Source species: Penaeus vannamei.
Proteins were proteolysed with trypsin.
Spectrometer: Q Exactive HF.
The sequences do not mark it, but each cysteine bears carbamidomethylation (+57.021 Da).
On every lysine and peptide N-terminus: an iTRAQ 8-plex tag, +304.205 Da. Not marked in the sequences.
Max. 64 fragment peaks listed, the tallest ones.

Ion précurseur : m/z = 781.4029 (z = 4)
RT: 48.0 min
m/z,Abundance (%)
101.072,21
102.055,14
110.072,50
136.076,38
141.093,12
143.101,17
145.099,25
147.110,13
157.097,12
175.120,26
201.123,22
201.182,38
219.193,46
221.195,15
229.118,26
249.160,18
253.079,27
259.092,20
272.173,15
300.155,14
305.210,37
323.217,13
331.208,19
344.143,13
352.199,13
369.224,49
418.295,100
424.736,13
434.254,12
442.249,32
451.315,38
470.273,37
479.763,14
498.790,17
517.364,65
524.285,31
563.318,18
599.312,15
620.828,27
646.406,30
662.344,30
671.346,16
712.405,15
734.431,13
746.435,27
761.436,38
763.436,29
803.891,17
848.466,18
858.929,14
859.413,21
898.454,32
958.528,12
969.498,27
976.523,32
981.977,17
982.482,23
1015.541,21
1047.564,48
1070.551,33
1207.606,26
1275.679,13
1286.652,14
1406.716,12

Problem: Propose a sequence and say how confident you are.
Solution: IVEDSQAIDLQAEAQHTAGELETPPR
Reliability: 0.99
Alternatives: -

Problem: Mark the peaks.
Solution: 418.295 = b1, 517.364 = b2, 110.072 = immonium H, 369.224 = y3, 1047.564 = b7, 761.436 = b4, 305.210 = intact tag, 470.273 = y4, 1070.551 = y10, 976.523 = b6, 898.454 = y8, 646.406 = b3, 969.498 = y9, 175.120 = y1, 1207.606 = y11, 229.118 = internal VE, 982.482 = y18(2+) M+1, 201.123 = internal VE-CO, 859.413 = y16-NH3(2+), 101.072 = immonium Q, 848.466 = b5, 803.891 = y15(2+), 981.977 = y18(2+), 599.312 = y5, 712.405 = y6, 272.173 = y2, 300.155 = internal AID, 102.055 = immonium E, 858.929 = y16-H2O(2+), 352.199 = y3-NH3, 344.143 = internal VED, 1275.679 = b9, 958.528 = b6-H2O, 1406.716 = y13

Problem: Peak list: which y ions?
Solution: y1, y2, y3, y4, y5, y6, y8, y9, y10, y11, y13, y15 and y18.